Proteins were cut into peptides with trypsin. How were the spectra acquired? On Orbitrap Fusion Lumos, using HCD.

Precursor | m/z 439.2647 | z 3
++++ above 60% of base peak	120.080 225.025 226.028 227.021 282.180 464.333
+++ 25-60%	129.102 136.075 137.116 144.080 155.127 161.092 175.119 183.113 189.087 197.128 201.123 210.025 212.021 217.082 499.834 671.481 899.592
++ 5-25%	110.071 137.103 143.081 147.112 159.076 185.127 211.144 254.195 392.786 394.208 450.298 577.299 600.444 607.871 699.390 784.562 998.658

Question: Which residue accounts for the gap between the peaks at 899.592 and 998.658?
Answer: It works out to 99.066, which fits valine (V) (residue mass 99.068).

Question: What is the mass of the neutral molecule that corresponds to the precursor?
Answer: Computed: 1314.772 Da. Method: (m/z − 1.00728) × 3.

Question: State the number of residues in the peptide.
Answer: Length: 12 residues.

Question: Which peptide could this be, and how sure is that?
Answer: TSEVDLAK[+8.0142]PLVK[+8.0142]
Match probability: 99%

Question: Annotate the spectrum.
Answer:
155.13  y1
254.20  y2
464.33  y4
600.44  y5
671.48  y6
784.56  y7
392.79  y7²⁺
899.59  y8
450.30  y8²⁺
998.66  y9
499.83  y9²⁺
607.87  y11²⁺
189.09  b2
137.12  y1-H2O
161.09  a2